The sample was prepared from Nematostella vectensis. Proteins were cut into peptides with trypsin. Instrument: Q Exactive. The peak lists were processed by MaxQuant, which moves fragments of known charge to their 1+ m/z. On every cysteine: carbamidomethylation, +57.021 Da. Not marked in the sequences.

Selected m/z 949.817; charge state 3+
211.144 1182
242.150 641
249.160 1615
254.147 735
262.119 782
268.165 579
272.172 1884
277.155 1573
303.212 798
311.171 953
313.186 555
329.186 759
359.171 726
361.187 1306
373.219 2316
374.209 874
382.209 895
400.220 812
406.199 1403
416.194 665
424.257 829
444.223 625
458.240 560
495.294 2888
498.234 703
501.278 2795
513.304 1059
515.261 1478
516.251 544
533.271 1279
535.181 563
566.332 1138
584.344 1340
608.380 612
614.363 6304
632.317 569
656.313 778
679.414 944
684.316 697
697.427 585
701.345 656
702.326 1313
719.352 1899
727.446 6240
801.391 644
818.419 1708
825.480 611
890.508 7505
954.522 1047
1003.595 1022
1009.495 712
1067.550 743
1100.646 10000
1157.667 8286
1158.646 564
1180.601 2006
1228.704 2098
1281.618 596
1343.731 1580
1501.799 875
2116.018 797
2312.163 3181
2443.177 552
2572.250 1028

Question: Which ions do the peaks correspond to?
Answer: y2 +PR at 272.17, y3 +T at 373.22, y4 +Q at 501.28, y5 +I at 614.36, y6 +I at 727.45, y7 +Y at 890.51, y8 +L at 1003.60, y9 +P at 1100.65, y10 +G at 1157.67, y11 +A at 1228.70, y12 +D at 1343.73, y14 +GT at 1501.80, b4 at 329.19, b5 +A at 400.22, b6 +L at 513.30, b7 +A at 584.34, b8 +L at 697.43, b9 +Q at 825.48, b10 +E at 954.52, b3-H2O at 254.15, b4-H2O at 311.17, b5-H2O at 382.21, b6-H2O at 495.29, b7-H2O at 566.33, b8-H2O at 679.41, b11-H2O at 1067.55, internal PL at 211.14, internal LQ at 242.15, internal LY-CO at 249.16, internal GPL at 268.17, internal LY at 277.16, internal ALQ at 313.19, internal PLY at 374.21

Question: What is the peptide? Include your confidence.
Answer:
* ASIGALALQEMTCGTDAGPLYIIQTPR (secure)

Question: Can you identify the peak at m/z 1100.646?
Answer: The ion y9 gives the peak at m/z 1100.646; it corresponds to the last 9 residues (PLYIIQTPR), charge 1+.

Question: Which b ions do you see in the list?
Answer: b4, b5, b6, b7, b8, b9 and b10.

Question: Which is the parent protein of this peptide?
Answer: Tudor domain-containing protein (NEMVEDRAFT_v1g246510, A7SP53), residues 995 to 1021.

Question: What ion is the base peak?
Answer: m/z 1100.646 represents y9, namely the last 9 residues (PLYIIQTPR), charge 1+.